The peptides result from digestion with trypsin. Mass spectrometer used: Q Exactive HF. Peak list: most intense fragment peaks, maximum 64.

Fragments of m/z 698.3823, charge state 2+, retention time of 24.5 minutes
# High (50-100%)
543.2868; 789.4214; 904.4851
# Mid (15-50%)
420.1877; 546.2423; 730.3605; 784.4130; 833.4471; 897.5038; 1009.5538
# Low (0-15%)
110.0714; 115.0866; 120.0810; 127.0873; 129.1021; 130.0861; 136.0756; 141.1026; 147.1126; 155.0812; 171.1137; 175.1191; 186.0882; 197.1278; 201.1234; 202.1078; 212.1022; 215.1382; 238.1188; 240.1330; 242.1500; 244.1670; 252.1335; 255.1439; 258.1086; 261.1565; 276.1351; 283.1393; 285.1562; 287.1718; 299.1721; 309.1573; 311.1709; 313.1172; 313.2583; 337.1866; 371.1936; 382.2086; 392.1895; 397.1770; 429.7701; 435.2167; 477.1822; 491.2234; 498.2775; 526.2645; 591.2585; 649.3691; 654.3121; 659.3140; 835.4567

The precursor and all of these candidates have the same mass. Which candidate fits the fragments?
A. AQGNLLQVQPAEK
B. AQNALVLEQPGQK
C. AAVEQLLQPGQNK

AAVEQLLQPGQNK, option C. For the b and y ions, the match counts are 1 for A, 1 for B and 6 for C.

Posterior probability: 0.99
Fragment assignments: a2 (115.0866), y1-H2O (129.1021), y1-NH3 (130.0861), y1 (147.1126), b3 (242.1500), y2 (261.1565), QPG internal (283.1393), b4 (371.1936), y5-NH3 (526.2645), y5 (543.2868), y6-NH3 (654.3121), b8-H2O (835.4567), y8 (897.5038)